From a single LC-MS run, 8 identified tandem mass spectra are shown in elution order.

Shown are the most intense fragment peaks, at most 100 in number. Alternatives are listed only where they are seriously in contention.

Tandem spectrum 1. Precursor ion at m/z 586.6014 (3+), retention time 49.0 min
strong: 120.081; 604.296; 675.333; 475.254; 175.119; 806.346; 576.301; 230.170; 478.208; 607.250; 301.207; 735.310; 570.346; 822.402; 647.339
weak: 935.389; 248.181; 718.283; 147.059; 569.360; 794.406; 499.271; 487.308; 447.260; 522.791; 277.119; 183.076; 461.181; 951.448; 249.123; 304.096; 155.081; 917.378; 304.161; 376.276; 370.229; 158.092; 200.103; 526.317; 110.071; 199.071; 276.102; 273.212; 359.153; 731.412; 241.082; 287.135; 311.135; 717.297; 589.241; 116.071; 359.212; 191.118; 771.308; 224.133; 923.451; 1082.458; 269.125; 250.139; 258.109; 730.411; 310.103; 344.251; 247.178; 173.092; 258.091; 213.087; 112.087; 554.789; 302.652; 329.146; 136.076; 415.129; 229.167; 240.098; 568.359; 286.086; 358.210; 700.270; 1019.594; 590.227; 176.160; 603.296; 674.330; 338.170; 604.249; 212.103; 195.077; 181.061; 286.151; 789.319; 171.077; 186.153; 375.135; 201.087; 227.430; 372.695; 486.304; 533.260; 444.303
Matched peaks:
* 120.081 = Imm-F
* 604.296 = b3
* 675.333 = b4
* 475.254 = b2
* 175.119 = y1
* 806.346 = y6
* 576.301 = a3
* 230.170 = tag ion
* 478.208 = y3
* 607.250 = y4
* 301.207 = b1
* 735.310 = y5
* 822.402 = b5
* 647.339 = a4
* 935.389 = y7
* 718.283 = y5-NH3
* 794.406 = a5
* 447.260 = a2
* 277.119 = internal-FE
* 183.076 = internal-EA-H2O
* 461.181 = y3-NH3
* 951.448 = b6
* 249.123 = internal-FE-CO
* 304.096 = internal-C[+71.0371]E
* 917.378 = y7-H2O
* 304.161 = y2
* 158.092 = y1-NH3
* 200.103 = internal-AQ
* 276.102 = internal-C[+71.0371]E-CO
* 273.212 = a1
* 359.153 = y5-H2O 2+
* 287.135 = y2-NH3
* 311.135 = internal-EAQ-H2O
* 717.297 = y5-H2O
* 589.241 = y4-H2O
* 923.451 = a6
* 1082.458 = y8
* 258.109 = internal-QE
* 173.092 = internal-EA-CO
* 112.087 = Imm-R-NH3
* 329.146 = internal-EAQ
* 240.098 = internal-QE-H2O
* 286.086 = internal-C[+71.0371]E-H2O
* 590.227 = y4-NH3
* 286.151 = y2-H2O
* 789.319 = y6-NH3
* 375.135 = internal-C[+71.0371]EA
* 201.087 = internal-EA
Rank 1: [+229.1629]-AC[+71.0371]EAFEAQEC[+71.0371]ER selected as M+1 (confidence 0.90)

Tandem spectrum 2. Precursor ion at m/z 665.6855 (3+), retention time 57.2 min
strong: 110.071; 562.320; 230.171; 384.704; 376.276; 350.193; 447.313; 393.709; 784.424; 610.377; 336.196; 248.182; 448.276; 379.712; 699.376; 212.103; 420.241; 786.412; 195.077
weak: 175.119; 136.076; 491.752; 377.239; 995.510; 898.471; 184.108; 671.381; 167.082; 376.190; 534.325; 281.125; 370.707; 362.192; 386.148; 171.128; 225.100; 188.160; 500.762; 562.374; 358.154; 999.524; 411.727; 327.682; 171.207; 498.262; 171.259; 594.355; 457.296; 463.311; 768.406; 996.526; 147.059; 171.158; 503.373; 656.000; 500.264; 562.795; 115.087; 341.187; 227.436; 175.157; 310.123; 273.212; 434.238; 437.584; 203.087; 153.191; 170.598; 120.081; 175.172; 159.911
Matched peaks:
* 110.071 = Imm-H
* 562.320 = b3
* 230.171 = tag ion
* 384.704 = b5-H2O 2+
* 376.276 = y1
* 350.193 = b4 2+
* 447.313 = y2
* 393.709 = b5 2+
* 784.424 = y4
* 610.377 = y3
* 448.276 = b2
* 699.376 = b4
* 212.103 = internal-NP
* 786.412 = b5
* 136.076 = Imm-Y
* 491.752 = b7-NH3 2+
* 377.239 = b1
* 995.510 = y6
* 898.471 = y5
* 184.108 = internal-NP-CO
* 671.381 = a4
* 534.325 = a3
* 386.148 = internal-PNC[+71.0371]
* 225.100 = internal-HS
* 500.762 = b7 2+ isotope
* 999.524 = b7
* 498.262 = y6 2+
* 768.406 = b5-H2O
* 500.264 = b7 2+
* 341.187 = b4-H2O 2+
* 434.238 = b6-H2O 2+
* 120.081 = Imm-F
Rank 1: [+229.1629]-FANHSVNPNC[+71.0371]YAK[+229.1629] selected as M+1 (confidence 0.90)

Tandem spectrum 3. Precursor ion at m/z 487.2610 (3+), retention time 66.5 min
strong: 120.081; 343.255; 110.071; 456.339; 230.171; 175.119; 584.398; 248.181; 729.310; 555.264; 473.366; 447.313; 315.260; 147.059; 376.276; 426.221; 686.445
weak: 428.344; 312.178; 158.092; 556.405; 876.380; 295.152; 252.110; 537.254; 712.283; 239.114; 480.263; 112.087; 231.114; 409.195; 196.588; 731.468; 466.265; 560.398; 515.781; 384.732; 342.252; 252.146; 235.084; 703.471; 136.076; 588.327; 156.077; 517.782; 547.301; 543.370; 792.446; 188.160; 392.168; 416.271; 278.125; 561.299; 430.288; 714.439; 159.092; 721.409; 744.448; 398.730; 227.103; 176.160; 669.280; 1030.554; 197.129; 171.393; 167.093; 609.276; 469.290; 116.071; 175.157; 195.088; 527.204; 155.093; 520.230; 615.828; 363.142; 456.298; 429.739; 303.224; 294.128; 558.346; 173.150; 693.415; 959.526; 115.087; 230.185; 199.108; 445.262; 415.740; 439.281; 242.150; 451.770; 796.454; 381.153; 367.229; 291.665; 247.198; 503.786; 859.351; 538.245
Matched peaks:
* 120.081 = Imm-F
* 343.255 = b1
* 110.071 = Imm-H
* 456.339 = b2
* 230.171 = tag ion
* 175.119 = y1
* 584.398 = b3
* 729.310 = y5
* 555.264 = y4
* 315.260 = a1
* 426.221 = y3
* 428.344 = a2
* 312.178 = y2
* 158.092 = y1-NH3
* 556.405 = a3
* 876.380 = y6
* 295.152 = y2-NH3
* 252.110 = internal-NH
* 537.254 = y4-H2O
* 712.283 = y5-NH3
* 112.087 = Imm-R-NH3
* 409.195 = y3-NH3
* 731.468 = b4
* 703.471 = a4
* 714.439 = b4-NH3
* 363.142 = internal-ENH-H2O
* 242.150 = internal-LQ
* 381.153 = internal-ENH
* 859.351 = y6-NH3
Rank 1: [+229.1629]-LLQFC[+71.0371]ENHR (confidence 0.90)

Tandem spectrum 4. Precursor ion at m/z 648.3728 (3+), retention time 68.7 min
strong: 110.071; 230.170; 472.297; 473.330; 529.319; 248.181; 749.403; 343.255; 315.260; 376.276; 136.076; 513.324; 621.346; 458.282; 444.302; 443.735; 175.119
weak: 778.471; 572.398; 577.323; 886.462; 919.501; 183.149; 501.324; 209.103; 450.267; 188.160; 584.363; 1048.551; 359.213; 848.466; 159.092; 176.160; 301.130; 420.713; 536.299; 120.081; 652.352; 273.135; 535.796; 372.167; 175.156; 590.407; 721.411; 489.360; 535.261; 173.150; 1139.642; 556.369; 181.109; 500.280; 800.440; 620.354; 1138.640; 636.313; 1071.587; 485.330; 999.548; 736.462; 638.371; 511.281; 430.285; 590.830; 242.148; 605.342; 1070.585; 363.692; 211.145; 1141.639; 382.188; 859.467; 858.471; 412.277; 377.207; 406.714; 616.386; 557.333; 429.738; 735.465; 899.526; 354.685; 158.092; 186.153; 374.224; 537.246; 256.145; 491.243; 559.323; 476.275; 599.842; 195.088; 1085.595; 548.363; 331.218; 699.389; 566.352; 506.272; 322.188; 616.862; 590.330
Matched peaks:
* 110.071 = Imm-H
* 230.170 = tag ion
* 473.330 = y2
* 749.403 = b4
* 376.276 = y1
* 136.076 = Imm-Y
* 621.346 = b3
* 458.282 = b2
* 443.735 = b5 2+
* 572.398 = y3
* 886.462 = b5
* 359.213 = b1
* 536.299 = b7 2+ isotope
* 535.796 = b7 2+
* 372.167 = internal-AHY
* 721.411 = a4
* 500.280 = b6 2+
* 1071.587 = b7 isotope
* 999.548 = b6
* 736.462 = y4 isotope
* 430.285 = a2
* 1070.585 = b7
* 859.467 = a5 isotope
* 858.471 = a5
* 735.465 = y4
* 331.218 = a1
* 322.188 = internal-HLA
Rank 1: (+229.16)-EVYQHLAHYVPK(+229.16) selected as M+1 (confidence 0.99)
Formula: C86[13C]8H142N20[15N]2O22
Matched intensity: 48%
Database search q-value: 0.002

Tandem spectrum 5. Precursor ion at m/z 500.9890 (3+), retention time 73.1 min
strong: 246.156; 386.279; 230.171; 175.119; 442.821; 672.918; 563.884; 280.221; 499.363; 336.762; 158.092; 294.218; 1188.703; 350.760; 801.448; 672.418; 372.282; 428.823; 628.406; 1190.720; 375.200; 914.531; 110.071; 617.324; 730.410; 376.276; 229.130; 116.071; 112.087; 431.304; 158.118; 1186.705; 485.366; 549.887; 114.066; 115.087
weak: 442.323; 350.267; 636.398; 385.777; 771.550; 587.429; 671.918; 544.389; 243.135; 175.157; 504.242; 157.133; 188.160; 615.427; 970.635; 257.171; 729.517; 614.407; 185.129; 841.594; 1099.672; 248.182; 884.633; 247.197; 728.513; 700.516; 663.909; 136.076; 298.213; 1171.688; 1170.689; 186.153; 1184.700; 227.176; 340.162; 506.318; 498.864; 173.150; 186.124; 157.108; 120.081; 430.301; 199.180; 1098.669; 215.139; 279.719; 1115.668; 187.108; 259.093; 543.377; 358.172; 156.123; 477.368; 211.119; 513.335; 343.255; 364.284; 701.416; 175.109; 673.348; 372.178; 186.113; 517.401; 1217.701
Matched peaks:
* 246.156 = y2
* 386.279 = b3 2+
* 230.171 = tag ion
* 175.119 = y1
* 442.821 = b4 2+
* 563.884 = b6 2+
* 499.363 = b5 2+
* 158.092 = y1-NH3
* 294.218 = b1 2+
* 350.760 = b2 2+
* 801.448 = y7
* 628.406 = b7 2+
* 375.200 = y3
* 914.531 = y8
* 617.324 = y5
* 730.410 = y6
* 229.130 = y2-NH3
* 112.087 = Imm-R-NH3
* 771.550 = b3
* 587.429 = b1
* 243.135 = internal-LE
* 504.242 = y4
* 157.133 = internal-IA-CO
* 185.129 = internal-IA
* 884.633 = b4
* 700.516 = b2
* 298.213 = internal-IAL
* 227.176 = internal-LL
* 157.108 = y1-H2O
* 199.180 = internal-LL-CO
* 215.139 = internal-LE-CO
* 259.093 = internal-EE
* 358.172 = y3-NH3
* 372.178 = internal-LEE
Rank 1: (+229.16)-K(+229.16)IALLEEAR (confidence 0.90); or (+229.16)-K(+229.16)LALLEEAR (confidence 0.05)
Mass alone cannot separate the I and L versions.
Formula: C62[13C]8H123N15[15N]2O18
Error: +0.7 ppm
Matched intensity: 56%
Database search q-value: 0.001

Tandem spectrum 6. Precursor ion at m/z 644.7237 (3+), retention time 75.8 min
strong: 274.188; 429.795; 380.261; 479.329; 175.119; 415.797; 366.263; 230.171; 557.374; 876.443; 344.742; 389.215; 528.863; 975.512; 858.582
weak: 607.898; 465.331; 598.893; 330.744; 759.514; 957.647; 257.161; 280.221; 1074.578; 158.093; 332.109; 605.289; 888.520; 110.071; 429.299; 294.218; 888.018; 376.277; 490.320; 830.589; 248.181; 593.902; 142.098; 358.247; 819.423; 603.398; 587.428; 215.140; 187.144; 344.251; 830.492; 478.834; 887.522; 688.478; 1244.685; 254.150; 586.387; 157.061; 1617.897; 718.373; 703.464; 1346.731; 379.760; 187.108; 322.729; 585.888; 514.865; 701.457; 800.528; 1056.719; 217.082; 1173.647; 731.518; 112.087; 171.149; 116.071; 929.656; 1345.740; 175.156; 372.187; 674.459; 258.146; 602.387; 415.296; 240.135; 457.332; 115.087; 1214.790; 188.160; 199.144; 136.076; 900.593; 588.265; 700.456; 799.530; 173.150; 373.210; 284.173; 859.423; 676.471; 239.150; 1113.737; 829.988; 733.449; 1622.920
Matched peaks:
* 274.188 = y2
* 429.795 = b4 2+
* 380.261 = b3 2+
* 479.329 = b5 2+
* 175.119 = y1
* 230.171 = tag ion
* 557.374 = b7 2+
* 876.443 = y8
* 344.742 = b2 2+
* 389.215 = y3
* 528.863 = b6 2+
* 975.512 = y9
* 858.582 = b4
* 607.898 = b8 2+
* 598.893 = b8-H2O 2+
* 759.514 = b3
* 957.647 = b5
* 257.161 = y2-NH3
* 1074.578 = y10
* 158.093 = y1-NH3
* 332.109 = internal-TDD
* 605.289 = y5
* 294.218 = b1 2+
* 830.589 = a4
* 819.423 = y7
* 587.428 = b1
* 215.140 = internal-TI
* 187.144 = internal-TI-CO
* 688.478 = b2
* 1244.685 = y12
* 718.373 = y6
* 1056.719 = b6
* 217.082 = internal-TD
* 1173.647 = y11
* 731.518 = a3
* 112.087 = Imm-R-NH3
* 171.149 = internal-VV-CO
* 929.656 = a5
* 1345.740 = y13
* 372.187 = y3-NH3
* 258.146 = internal-VGT
* 240.135 = internal-VGT-H2O
* 1214.790 = b8
* 199.144 = internal-VV
* 588.265 = y5-NH3
* 373.210 = internal-GTIT
* 859.423 = y8-NH3
* 1113.737 = b7
* 829.988 = b12 2+
Rank 1: (+229.16)-K(+229.16)TAVVVGTITDDVR (confidence 0.99)
Formula: C79[13C]8H152N20[15N]2O26
Error: +1.8 ppm
Matched intensity: 72%
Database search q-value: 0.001

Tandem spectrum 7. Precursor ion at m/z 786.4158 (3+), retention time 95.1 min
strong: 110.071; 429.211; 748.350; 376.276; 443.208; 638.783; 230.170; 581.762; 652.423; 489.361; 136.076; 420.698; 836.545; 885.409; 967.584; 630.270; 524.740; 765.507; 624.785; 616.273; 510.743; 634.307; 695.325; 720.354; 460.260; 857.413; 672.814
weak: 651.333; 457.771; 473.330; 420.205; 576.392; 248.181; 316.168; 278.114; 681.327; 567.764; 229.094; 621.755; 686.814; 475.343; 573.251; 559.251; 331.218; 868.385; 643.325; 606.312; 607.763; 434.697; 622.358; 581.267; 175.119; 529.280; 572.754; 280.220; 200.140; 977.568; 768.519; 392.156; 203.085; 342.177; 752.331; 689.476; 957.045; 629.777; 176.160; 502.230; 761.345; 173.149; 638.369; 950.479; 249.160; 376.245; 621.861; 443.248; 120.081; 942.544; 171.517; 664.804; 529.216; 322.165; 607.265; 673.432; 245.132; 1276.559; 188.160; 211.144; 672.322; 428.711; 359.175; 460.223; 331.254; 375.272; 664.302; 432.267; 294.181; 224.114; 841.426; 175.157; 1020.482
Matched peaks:
* 110.071 = Imm-H
* 748.350 = b4
* 376.276 = y1
* 443.208 = b5 2+
* 638.783 = b8 2+
* 230.170 = tag ion
* 581.762 = b7 2+
* 652.423 = y3
* 489.361 = y2
* 136.076 = Imm-Y
* 836.545 = y5
* 885.409 = b5
* 967.584 = y6
* 630.270 = b8-NH3 2+
* 524.740 = b6 2+
* 765.507 = y4
* 634.307 = b3
* 695.325 = b9 2+
* 720.354 = a4
* 460.260 = b2
* 857.413 = a5
* 316.168 = internal-IMA
* 278.114 = internal-YN
* 229.094 = internal-NN
* 686.814 = b9-NH3 2+
* 573.251 = b7-NH3 2+
* 331.218 = b1
* 868.385 = b5-NH3
* 606.312 = a3
* 434.697 = b5-NH3 2+
* 572.754 = b7-H2O 2+
* 392.156 = internal-YNN
* 203.085 = internal-MA
* 342.177 = internal-NNI
* 752.331 = b10-NH3 2+
* 629.777 = b8-H2O 2+
* 529.216 = internal-NHYN
* 245.132 = internal-IM
* 1276.559 = b8
* 359.175 = internal-NIM
* 432.267 = a2
Rank 1: [+229.1629]-TEC[+71.0371]NHYNNIMALYLK[+229.1629] selected as M+1 (confidence 0.90)

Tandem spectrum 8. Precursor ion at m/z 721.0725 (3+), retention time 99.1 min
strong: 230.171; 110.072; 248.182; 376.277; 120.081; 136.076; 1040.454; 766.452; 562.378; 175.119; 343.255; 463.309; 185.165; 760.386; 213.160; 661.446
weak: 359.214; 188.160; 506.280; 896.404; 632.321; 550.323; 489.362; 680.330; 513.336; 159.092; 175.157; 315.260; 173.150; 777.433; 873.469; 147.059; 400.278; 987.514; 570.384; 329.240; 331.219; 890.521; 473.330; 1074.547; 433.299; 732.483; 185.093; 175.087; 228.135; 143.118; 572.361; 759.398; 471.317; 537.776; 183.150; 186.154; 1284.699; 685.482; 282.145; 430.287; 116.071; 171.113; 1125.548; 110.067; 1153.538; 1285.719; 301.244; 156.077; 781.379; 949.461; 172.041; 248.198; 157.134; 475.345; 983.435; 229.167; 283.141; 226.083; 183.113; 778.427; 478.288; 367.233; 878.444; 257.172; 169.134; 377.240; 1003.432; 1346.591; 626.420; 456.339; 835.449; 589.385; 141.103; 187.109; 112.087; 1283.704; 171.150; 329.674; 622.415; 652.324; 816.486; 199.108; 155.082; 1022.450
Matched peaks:
* 230.171 = tag ion
* 376.277 = y1
* 562.378 = y3
* 463.309 = y2
* 760.386 = b4
* 661.446 = y4
* 632.321 = b3
* 159.092 = Imm-W
* 873.469 = b5
* 987.514 = b6
* 1074.547 = b7
* 732.483 = y5
Rank 1: (+229.16)-WTN(+0.98)QLNSLNQAVVSK(+229.16) (confidence 0.95)
Formula: C90[13C]8H159N23[15N]2O29
Error: +0.6 ppm
Matched intensity: 28%
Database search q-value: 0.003

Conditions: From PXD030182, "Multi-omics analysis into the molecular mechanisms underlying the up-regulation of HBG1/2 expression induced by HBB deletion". This one is from Homo sapiens. The sample: strain: HUDEP2; material: cells; mixed conditions: wild type and HBB knockout. Proteins were subjected to digestion with trypsin. The spectra come from LTQ Orbitrap, and fragmentation was by HCD.